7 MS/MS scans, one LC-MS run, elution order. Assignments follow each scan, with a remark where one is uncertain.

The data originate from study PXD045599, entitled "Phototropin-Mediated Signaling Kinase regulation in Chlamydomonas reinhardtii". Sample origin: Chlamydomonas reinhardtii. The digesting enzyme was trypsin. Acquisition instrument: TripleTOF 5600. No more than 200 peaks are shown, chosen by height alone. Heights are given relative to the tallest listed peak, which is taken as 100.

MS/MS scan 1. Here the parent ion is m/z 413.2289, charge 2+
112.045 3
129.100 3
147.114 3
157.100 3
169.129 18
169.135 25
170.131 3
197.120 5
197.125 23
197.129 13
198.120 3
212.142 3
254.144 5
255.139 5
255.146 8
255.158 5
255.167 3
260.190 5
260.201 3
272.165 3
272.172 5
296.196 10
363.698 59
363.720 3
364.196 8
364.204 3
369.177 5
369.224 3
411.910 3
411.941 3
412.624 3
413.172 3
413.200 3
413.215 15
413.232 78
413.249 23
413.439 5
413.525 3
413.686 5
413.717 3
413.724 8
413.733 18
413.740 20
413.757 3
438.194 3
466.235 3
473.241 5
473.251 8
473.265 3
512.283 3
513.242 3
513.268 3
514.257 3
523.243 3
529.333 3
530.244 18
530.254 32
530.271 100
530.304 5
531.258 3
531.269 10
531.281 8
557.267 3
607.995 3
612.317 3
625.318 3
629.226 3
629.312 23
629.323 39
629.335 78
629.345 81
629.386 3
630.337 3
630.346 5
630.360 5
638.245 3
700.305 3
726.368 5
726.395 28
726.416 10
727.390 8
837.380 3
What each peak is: y2 at 272.172, y4 at 473.251, y5 at 530.271, y6 at 629.335, y7 at 726.395, y7^2 at 363.698, b2 at 197.129, b3 at 296.196, y2-NH3 at 255.146, y5-NH3 at 513.242, y6-NH3 at 612.317, a2 at 169.135, prec^2 at 413.232, y7^2 13C at 364.196, y5 13C at 531.269, y6 13C at 630.337
Likeliest peptide: VPVGSNPR
Confidence in the match: 90%
Next best: none close

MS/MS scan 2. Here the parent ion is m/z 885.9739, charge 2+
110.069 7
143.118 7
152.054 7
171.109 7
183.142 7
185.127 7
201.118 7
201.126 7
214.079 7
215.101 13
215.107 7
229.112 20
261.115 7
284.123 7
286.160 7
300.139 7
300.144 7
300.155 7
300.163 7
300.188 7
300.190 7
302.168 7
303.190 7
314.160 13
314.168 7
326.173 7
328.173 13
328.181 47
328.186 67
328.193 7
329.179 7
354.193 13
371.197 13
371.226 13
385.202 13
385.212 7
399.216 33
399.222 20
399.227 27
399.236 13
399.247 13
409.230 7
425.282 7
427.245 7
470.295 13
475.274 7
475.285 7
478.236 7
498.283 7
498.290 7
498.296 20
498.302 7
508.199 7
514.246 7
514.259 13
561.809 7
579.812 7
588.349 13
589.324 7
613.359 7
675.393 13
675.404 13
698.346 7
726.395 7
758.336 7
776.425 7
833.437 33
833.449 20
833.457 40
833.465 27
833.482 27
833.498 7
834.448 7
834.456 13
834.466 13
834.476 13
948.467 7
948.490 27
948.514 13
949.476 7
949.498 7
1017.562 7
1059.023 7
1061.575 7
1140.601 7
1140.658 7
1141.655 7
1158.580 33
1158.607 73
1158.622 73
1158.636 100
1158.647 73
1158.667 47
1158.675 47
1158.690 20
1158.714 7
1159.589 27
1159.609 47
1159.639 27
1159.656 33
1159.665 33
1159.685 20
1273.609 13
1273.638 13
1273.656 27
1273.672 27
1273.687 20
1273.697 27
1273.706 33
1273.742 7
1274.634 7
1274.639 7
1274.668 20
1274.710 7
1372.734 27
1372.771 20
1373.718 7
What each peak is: y6 at 588.349, y8 at 776.425, y9 at 833.449, y10 at 948.467, y11 at 1061.575, y12 at 1158.607, y12^2 at 579.812, y13 at 1273.638, b2 at 215.101, b3 at 328.186, b4 at 399.222, b5 at 498.290, y12-H2O at 1140.601, a3 at 300.190, a4 at 371.226, a5 at 470.295, y10 13C at 949.476
Likeliest peptide: VDIAVDPLDGTSLTAAGR
Confidence in the match: 99%
Next best: none close

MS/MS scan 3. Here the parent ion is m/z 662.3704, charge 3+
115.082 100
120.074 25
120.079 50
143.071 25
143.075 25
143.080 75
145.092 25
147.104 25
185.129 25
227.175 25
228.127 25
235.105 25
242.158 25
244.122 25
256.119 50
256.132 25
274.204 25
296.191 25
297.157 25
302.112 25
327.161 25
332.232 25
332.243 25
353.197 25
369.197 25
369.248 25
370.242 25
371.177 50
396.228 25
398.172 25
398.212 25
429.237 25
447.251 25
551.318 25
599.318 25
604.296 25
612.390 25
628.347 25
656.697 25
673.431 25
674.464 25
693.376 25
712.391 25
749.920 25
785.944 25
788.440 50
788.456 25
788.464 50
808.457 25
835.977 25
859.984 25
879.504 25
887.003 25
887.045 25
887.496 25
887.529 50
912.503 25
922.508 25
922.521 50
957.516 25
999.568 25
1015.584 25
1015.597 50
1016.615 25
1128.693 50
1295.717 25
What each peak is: y3 at 332.232, y4 at 447.251, y6 at 673.431, y7 at 788.456, y8 at 887.529, y9 at 1015.584, y12^2 at 693.376, y13^2 at 749.920, y15^2 at 835.977, y18^2 at 957.516, b2 at 143.080, b4-H2O at 297.157, b5-H2O at 398.212, prec-NH3^3 at 656.697
Likeliest peptide: AAATTALEQLQVDLLDGKK
Confidence in the match: 99%
Next best: none close

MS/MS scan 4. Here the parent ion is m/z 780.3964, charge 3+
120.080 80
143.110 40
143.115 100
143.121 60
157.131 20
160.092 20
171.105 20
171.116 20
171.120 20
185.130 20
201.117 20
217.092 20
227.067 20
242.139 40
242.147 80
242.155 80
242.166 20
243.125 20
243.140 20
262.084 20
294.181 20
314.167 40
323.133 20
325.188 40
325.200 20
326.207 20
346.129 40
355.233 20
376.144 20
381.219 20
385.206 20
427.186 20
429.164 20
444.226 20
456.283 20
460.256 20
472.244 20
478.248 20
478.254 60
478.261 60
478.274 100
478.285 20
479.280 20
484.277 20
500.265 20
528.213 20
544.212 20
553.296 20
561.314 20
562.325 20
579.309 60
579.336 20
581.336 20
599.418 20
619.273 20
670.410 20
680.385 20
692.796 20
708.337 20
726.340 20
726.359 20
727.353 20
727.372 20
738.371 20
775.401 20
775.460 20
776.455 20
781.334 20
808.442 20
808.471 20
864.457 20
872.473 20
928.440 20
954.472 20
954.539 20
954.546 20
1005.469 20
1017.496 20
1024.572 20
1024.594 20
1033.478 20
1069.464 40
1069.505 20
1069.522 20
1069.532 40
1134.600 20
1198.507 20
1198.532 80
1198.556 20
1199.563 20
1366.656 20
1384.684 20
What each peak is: y2 at 294.181, y3 at 381.219, y4 at 478.261, y5 at 579.309, y6 at 726.340, y8 at 954.472, y9 at 1069.505, y10 at 1198.532, y16^2 at 928.440, b2 at 171.116, b3 at 242.147, b4 at 355.233, b5 at 484.277, b6 at 581.336, b7 at 680.385, b8 at 808.442, y4-H2O at 460.256, y5-H2O at 561.314, y6-H2O at 708.337, a2 at 143.115, a5 at 456.283, int(PVQ) at 325.188, imm. F at 120.080
Likeliest peptide: AVALEPVQFSVEDDLM[Oxidation]TPSFK
Confidence in the match: 99%
Next best: none close

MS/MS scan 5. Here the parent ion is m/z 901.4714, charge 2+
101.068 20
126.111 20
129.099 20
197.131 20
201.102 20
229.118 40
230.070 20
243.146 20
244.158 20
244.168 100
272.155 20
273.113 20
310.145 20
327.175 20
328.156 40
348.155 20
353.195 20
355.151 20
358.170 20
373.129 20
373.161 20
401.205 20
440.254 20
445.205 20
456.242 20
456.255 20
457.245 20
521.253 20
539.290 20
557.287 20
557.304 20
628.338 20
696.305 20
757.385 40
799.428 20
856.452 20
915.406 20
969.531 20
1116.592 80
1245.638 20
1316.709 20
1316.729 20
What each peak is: y2 at 244.168, y4 at 456.242, y6 at 628.338, y7 at 757.385, y8 at 856.452, y9 at 969.531, y10 at 1116.592, b6 at 557.287, b12 at 1245.638, b6-H2O at 539.290, int(AEF) at 348.155, int(SLAE) at 401.205
Likeliest peptide: IGDSLAEFLVEATPDPK
Confidence in the match: 98%
Next best: none close

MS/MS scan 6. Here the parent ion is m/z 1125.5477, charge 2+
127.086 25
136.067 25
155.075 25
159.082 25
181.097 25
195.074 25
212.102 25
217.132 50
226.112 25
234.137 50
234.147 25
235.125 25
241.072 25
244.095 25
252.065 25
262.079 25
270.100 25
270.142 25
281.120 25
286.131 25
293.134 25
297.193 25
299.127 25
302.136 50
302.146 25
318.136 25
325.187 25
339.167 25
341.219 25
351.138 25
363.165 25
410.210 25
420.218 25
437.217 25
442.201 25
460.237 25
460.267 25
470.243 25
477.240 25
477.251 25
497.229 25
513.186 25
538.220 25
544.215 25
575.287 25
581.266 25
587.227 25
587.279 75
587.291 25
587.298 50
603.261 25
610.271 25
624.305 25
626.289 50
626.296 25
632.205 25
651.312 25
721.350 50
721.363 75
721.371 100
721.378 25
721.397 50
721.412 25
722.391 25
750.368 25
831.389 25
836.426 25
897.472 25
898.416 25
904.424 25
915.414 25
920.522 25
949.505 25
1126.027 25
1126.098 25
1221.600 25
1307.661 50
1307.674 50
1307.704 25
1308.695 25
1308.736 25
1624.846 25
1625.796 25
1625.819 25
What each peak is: y2 at 234.147, y3 at 420.218, y4 at 477.251, y5 at 624.305, y6 at 721.363, y12 at 1307.661, b5 at 497.229, b6 at 626.289
Likeliest peptide: LPDGNEPGYPGGIFDPFGWSK
Confidence in the match: 90%
Next best: none close

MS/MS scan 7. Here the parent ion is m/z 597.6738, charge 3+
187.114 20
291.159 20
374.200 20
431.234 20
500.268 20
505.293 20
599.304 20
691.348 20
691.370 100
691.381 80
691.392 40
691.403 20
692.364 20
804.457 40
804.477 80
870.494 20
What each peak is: y5 at 505.293, y7 at 691.370, y8 at 804.457, b4 at 431.234, y4-H2O at 374.200
Likeliest peptide: IAM[Oxidation]VSVVTAVLGEITSGK
Confidence in the match: 60%
Next best: anything else [40%]